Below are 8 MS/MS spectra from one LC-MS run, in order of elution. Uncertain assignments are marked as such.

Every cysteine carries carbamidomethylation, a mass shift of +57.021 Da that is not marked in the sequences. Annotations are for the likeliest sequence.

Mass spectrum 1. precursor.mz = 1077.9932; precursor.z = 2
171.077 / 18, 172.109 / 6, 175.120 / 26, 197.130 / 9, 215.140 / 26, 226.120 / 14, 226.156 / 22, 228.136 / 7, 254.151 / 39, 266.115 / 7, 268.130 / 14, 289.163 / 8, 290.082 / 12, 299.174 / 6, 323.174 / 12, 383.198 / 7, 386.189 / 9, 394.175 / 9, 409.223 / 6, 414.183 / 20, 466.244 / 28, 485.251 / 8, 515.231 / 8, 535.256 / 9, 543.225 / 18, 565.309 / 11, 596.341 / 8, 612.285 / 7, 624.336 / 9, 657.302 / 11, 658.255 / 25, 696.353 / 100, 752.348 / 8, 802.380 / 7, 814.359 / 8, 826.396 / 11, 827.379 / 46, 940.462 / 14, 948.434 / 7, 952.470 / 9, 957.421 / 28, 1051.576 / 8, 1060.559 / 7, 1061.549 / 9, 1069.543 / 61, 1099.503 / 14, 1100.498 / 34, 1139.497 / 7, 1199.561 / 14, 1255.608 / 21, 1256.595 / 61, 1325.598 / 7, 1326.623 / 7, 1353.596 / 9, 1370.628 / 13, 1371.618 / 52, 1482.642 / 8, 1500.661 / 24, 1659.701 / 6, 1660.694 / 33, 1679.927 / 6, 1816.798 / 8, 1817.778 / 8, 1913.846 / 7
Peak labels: y1 = 175.120, y3 = 409.223, y4 = 466.244, y5 = 565.309, y7 = 827.379, y8 = 940.462, y9 = 1100.498, y10 = 1199.561, y11 = 1256.595, y12 = 1370.628, y14 = 1659.701, y12-NH3 = 1353.596, y13-NH3 = 1482.642, a2 = 215.140, internal PGV = 254.151, internal PGVC = 414.183, internal PGVCE = 543.225
Putative IDs:
* EIPGVCENGVCIN(+0.98)M(+15.99)VGSFR, probability 0.98
Theoretical neutral mass: 2153.9544 Da
Species: Homo sapiens

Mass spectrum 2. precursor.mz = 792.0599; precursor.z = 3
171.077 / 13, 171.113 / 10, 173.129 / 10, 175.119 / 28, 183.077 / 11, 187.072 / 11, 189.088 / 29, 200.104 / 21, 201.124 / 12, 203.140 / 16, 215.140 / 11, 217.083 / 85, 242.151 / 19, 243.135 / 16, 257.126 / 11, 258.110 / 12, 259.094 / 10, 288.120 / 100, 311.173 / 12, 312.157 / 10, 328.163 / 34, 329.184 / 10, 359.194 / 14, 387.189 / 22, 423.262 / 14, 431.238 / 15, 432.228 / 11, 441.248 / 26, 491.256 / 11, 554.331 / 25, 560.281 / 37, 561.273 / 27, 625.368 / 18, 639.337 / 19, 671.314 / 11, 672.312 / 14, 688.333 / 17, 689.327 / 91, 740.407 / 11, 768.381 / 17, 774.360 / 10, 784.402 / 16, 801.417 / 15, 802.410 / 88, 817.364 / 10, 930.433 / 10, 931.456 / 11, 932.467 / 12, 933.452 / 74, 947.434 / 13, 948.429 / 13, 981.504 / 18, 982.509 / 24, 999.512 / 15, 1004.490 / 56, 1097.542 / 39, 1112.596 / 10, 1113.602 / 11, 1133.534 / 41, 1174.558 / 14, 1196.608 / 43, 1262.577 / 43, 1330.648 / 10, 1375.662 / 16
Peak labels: y1 = 175.119, y3 = 431.238, y4 = 560.281, y5 = 689.327, y6 = 802.410, y7 = 933.452, y8 = 1004.490, y9 = 1133.534, y10 = 1262.577, y11 = 1375.662, y11++ = 688.333, y20+++ = 768.381, b2 = 200.104, b3 = 328.163, b4 = 441.248, b5 = 554.331, b6 = 625.368, b7 = 740.407, b10 = 999.512, b11 = 1112.596, y5-H2O = 671.314, y6-H2O = 784.402, b2-NH3 = 183.077, b10-H2O = 981.504, internal ST-H2O = 171.077, internal AN(+0.98) = 187.072, internal ST = 189.088, internal LE-CO = 215.140, internal QL = 242.151, internal LE = 243.135, internal QQ = 257.126, internal EQ = 258.110, internal EE = 259.094, internal LAN(+0.98)S = 387.189, b11 iso1 = 1113.602
Putative IDs:
* AQQLLAN(+0.98)STALEEAMLQ(+0.98)EQQR, probability 0.95
Theoretical neutral mass: 2373.1482 Da
Species: Homo sapiens

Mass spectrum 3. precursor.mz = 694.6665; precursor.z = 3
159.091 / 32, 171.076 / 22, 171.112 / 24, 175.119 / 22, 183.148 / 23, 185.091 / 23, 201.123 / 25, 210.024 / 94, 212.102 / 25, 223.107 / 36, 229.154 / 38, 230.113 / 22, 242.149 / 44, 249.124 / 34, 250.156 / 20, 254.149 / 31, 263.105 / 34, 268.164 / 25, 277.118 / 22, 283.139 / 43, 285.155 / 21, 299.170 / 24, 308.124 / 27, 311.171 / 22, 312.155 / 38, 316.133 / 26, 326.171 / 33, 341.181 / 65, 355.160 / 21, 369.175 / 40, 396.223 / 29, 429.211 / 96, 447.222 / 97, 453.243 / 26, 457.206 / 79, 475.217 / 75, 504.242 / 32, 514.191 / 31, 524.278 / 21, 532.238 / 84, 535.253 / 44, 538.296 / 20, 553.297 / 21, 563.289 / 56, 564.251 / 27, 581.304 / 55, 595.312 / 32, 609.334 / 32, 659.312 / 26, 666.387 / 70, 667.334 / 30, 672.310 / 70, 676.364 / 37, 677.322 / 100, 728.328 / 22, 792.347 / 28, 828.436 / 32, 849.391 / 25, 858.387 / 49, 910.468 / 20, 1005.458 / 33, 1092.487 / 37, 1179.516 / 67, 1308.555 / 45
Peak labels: y4 = 535.253, y5 = 672.310, y6 = 858.387, y7 = 1005.458, y8 = 1092.487, y9 = 1179.516, y10 = 1308.555, y11++ = 728.328, y13++ = 792.347, b2 = 230.113, b2-H2O = 212.102, b4-NH3 = 369.175, b6-H2O = 538.296, b7-H2O = 609.334, internal LGA = 242.149, imm. W = 159.091
Putative IDs:
* QTGVLGAFESSFWHMQEK, probability 0.95
Theoretical neutral mass: 2080.9677 Da
Species: Homo sapiens
Peptide ends: one end was not made by the enzyme

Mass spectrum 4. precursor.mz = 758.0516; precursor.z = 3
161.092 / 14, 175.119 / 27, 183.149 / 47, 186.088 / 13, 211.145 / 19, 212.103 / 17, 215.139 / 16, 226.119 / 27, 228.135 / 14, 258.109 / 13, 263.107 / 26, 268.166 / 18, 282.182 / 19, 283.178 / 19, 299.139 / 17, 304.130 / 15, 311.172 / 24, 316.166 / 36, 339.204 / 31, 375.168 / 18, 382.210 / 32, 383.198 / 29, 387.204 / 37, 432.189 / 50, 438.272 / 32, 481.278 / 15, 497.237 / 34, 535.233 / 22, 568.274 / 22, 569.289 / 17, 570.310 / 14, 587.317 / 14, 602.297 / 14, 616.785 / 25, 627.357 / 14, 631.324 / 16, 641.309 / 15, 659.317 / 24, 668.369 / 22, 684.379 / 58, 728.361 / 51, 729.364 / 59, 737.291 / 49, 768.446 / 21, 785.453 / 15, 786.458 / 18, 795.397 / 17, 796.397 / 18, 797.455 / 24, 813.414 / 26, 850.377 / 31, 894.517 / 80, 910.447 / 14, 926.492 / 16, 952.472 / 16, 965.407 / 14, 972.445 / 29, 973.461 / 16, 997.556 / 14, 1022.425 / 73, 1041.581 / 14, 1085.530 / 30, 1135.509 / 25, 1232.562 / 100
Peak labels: y1 = 175.119, y4 = 535.233, y6 = 737.291, y7 = 850.377, y8 = 965.407, y9 = 1022.425, y10 = 1135.509, y11 = 1232.562, y11++ = 616.785, b7 = 813.414, b8 = 926.492, b7-H2O = 795.397, a2 = 215.139, internal PLG = 268.166, b7-H2O iso1 = 796.397
Putative IDs:
* IESINQQLLPLGN(+0.98)ISDNMDR isolated at M+1, probability 0.70
* none of these, probability 0.30

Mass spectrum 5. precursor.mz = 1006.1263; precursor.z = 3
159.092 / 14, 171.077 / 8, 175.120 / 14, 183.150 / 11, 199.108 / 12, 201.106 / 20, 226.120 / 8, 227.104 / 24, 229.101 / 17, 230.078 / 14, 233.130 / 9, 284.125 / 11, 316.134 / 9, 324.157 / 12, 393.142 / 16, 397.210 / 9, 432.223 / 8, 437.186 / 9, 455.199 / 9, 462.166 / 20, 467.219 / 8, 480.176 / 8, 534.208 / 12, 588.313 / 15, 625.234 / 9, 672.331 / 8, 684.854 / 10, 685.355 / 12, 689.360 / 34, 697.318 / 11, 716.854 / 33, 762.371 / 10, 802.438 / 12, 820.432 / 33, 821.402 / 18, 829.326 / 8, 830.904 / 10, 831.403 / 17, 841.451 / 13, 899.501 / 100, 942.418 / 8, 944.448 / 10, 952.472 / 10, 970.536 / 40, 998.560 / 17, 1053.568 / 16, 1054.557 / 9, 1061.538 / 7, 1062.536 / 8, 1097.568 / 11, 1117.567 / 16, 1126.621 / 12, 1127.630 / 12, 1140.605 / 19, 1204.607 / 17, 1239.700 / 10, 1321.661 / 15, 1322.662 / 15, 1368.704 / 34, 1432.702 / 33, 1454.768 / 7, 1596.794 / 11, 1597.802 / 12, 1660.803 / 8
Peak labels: y1 = 175.120, y5 = 588.313, y6 = 689.360, y7 = 802.438, y8 = 899.501, y9 = 970.536, y10 = 1117.567, y11 = 1204.607, y13 = 1432.702, y13++ = 716.854, y15 = 1660.803, y15++ = 830.904, b2 = 230.078, b3 = 393.142, b4 = 480.176, b6 = 829.326, y6-NH3 = 672.331, y10-CH4SO = 1053.568, y11-CH4SO = 1140.605, y13-CH4SO = 1368.704, y13-CH4SO++ = 684.854, y15-CH4SO = 1596.794, b4-H2O = 462.166, b5-H2O = 625.234, internal TP = 199.108, internal PM-CO = 201.106, internal PE = 227.104, internal PM = 229.101, internal PMS = 316.134, internal PEP = 324.157, internal SYW = 437.186, internal PEPM = 455.199, internal PMSM(+15.99)A = 534.208, imm. W = 159.092, y13-CH4SO++ iso1 = 685.355, y15++ iso1 = 831.403, y15-CH4SO iso1 = 1597.802
Putative IDs:
* NDYSYWLSTPEPMPMSM(+15.99)APITGENIR, probability 0.98
Theoretical neutral mass: 3015.3453 Da
Species: Homo sapiens

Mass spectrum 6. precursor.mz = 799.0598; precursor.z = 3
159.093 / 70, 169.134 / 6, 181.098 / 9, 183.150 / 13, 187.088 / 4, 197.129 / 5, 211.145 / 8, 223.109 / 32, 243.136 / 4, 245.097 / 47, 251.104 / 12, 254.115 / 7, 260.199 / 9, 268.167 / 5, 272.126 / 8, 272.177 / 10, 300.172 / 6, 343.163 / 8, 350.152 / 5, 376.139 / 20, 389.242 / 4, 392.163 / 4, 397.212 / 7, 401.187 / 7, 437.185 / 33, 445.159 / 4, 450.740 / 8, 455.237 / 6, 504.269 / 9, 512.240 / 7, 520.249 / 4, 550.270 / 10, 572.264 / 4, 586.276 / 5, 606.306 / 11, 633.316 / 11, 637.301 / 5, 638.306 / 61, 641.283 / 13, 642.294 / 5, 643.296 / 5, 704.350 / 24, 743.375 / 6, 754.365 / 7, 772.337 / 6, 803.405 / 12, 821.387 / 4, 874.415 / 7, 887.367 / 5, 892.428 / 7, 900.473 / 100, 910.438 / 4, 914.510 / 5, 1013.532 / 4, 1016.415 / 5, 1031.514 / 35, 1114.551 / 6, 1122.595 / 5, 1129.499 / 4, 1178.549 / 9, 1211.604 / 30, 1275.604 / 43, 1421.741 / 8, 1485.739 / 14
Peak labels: y2 = 260.199, y3 = 389.242, y4 = 504.269, y5 = 633.316, y6 = 704.350, y8 = 900.473, y8++ = 450.740, y9 = 1031.514, y10 = 1178.549, y11 = 1275.604, y11++ = 638.306, y13 = 1485.739, y13++ = 743.375, b2 = 251.104, b3 = 437.185, b4 = 550.270, b5 = 637.301, b8 = 910.438, y10-CH4SO = 1114.551, y11-CH4SO = 1211.604, y11-CH4SO++ = 606.306, y13-CH4SO = 1421.741, b7-H2O = 821.387, b8-H2O = 892.428, a2 = 223.109, internal PV-CO = 169.134, internal PL-CO = 183.150, internal PV = 197.129, internal PL = 211.145, internal EI = 243.136, internal PM(+15.99) = 245.097, internal PVA = 268.167, internal WL-CO = 272.177, internal WL = 300.172, internal YW = 350.152, internal PM(+15.99)M = 376.139, internal PVAE = 397.212, internal AEDE = 445.159, internal PLPM(+15.99) = 455.237, internal PVAED = 512.240, internal PM(+15.99)MPV = 572.264, internal PLPM(+15.99)M = 586.276, internal PVAEDE = 641.283, internal PM(+15.99)MPVA = 643.296, imm. W = 159.093
Putative IDs:
* SYWLSTTAPLPM(+15.99)MPVAEDEIK, probability 0.95
Theoretical neutral mass: 2394.1487 Da
Species: Homo sapiens

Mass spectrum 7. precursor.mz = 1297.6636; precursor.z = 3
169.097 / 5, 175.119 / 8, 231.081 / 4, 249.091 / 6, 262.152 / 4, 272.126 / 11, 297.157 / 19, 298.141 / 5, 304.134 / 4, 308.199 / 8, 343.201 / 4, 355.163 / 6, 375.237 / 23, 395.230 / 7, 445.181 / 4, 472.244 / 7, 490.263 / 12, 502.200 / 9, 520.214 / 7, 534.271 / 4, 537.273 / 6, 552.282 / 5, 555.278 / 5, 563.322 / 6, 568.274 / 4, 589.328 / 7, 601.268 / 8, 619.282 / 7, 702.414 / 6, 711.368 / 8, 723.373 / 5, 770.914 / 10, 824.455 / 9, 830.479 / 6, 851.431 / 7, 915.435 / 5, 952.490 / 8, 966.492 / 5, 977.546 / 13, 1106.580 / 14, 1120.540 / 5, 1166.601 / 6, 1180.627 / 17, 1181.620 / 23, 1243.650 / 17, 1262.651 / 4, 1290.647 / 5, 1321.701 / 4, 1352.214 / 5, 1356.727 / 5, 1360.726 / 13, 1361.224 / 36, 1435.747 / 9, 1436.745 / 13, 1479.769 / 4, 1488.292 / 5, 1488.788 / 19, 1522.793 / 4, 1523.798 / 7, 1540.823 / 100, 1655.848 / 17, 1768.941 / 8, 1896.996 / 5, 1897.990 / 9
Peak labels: y1 = 175.119, y2 = 262.152, y3 = 375.237, y4 = 490.263, y5 = 589.328, y6 = 702.414, y7 = 830.479, y8 = 977.546, y9 = 1106.580, y10 = 1243.650, y11 = 1356.727, y13 = 1540.823, y13++ = 770.914, y14 = 1655.848, y15 = 1768.941, y16 = 1896.996, y24++ = 1360.726, y27++ = 1488.292, b3 = 272.126, b5 = 472.244, b6 = 619.282, b9 = 915.435, y6-NH3++ = 343.201, y13-H2O = 1522.793, y13-NH3 = 1523.798, y24-NH3++ = 1352.214, y27-NH3++ = 1479.769, b6-CH4SO = 555.278, b6-H2O = 601.268, b8-CH4SO = 723.373, b9-CH4SO = 851.431, internal PA = 169.097, internal TM(+15.99)-H2O = 231.081, internal TM(+15.99) = 249.091, internal PAQ = 297.157, internal PPL = 308.199, internal PPLS = 395.230, internal PAQPGT = 552.282, internal PGTPPL = 563.322, y24++ iso1 = 1361.224, y27++ iso1 = 1488.788, y16 iso1 = 1897.990
Putative IDs:
* GVN(+0.98)VTM(+15.99)PAQPGTPPLSSTQLQIDPSLHEFQLVDLSR isolated at M+1, probability 0.85
* none of these, probability 0.15
Theoretical neutral mass: 3888.9568 Da
Species: Homo sapiens

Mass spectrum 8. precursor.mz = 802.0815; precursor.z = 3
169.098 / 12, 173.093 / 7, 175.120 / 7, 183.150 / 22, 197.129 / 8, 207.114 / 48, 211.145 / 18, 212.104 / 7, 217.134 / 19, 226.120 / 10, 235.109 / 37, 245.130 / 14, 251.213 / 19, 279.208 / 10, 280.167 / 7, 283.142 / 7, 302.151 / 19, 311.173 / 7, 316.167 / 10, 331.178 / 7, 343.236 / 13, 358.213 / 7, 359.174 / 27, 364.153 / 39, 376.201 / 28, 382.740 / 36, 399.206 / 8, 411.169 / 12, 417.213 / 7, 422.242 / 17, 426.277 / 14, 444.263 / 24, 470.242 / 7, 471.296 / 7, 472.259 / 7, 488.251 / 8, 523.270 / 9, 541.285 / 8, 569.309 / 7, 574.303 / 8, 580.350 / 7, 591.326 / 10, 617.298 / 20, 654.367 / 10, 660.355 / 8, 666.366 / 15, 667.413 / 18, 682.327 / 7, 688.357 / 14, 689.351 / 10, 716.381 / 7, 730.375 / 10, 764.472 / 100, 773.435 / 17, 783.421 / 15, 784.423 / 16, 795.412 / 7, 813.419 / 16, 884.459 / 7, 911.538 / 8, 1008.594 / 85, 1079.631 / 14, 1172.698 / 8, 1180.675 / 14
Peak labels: y3 = 343.236, y5 = 471.296, y7 = 667.413, y8 = 764.472, y8++ = 382.740, y9 = 911.538, y10 = 1008.594, y11 = 1079.631, y12 = 1180.675, b2 = 235.109, b3 = 364.153, a2 = 207.114, internal PA = 169.098, internal TA = 173.093, internal PV = 197.129, internal PF-CO = 217.134, internal GAP = 226.120, internal PF = 245.130, internal PAF = 316.167, internal PAFT = 417.213, internal PPVGA = 422.242, internal PAFTA = 488.251, internal PAFTAE = 617.298
Putative IDs:
* AYEMPAFTAELTAPFPPVGAPVK, probability 0.90
Theoretical neutral mass: 2403.2185 Da
Species: Homo sapiens
Peptide ends: one end was not made by the enzyme

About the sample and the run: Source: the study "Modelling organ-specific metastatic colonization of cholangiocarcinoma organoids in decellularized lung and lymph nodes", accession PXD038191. The analysed material came from Homo sapiens. Decellularized human lung and lymph node extracellular matrix scaffolds were profiled by proteomics to define tissue-specific ECM composition. The scaffolds serve as a model of metastatic colonization by cholangiocarcinoma organoids. This deposit covers the decellularized tissue samples, label-free. Sample details: material: decellularized lung tissue. Proteolysis: trypsin. The measurements used Orbitrap Fusion Lumos as the mass spectrometer and HCD for fragmentation.